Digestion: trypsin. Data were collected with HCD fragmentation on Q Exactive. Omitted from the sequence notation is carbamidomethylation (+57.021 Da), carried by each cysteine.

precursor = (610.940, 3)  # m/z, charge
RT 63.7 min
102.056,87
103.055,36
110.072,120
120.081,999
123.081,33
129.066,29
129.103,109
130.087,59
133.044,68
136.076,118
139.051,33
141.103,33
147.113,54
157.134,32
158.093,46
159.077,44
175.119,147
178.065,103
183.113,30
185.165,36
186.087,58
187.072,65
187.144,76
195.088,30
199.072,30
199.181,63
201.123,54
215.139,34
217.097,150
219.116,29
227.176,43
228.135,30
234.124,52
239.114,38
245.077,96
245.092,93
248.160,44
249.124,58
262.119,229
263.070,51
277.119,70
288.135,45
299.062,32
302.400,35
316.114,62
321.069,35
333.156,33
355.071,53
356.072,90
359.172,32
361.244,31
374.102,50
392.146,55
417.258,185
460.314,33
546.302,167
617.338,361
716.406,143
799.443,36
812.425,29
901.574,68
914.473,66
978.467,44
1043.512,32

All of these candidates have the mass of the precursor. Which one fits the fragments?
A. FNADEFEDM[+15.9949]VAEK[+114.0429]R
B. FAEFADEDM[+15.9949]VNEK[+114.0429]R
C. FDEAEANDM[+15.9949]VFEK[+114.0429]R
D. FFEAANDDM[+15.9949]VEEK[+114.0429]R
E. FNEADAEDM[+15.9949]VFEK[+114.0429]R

A, namely FNADEFEDM[+15.9949]VAEK[+114.0429]R.

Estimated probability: 99%
Identified fragments: 102.06 (immonium E); 120.08 (immonium F); 158.09 (y1-17); 159.08 (internal-AD-28); 175.12 (y1); 186.09 (internal-NA); 187.07 (internal-AD); 234.12 (a2); 245.08 (internal-DE); 245.09 (b2-17); 249.12 (internal-EF-28); 262.12 (b2); 263.07 (internal-DM[+15.9949]); 277.12 (internal-EF); 316.11 (internal-ADE); 333.16 (b3); 392.15 (internal-DEF); 417.26 (y2); 546.30 (y3); 617.34 (y4); 716.41 (y5); 799.44 (y6-64); 914.47 (y7-64); 978.47 (y7); 1043.51 (y8-64)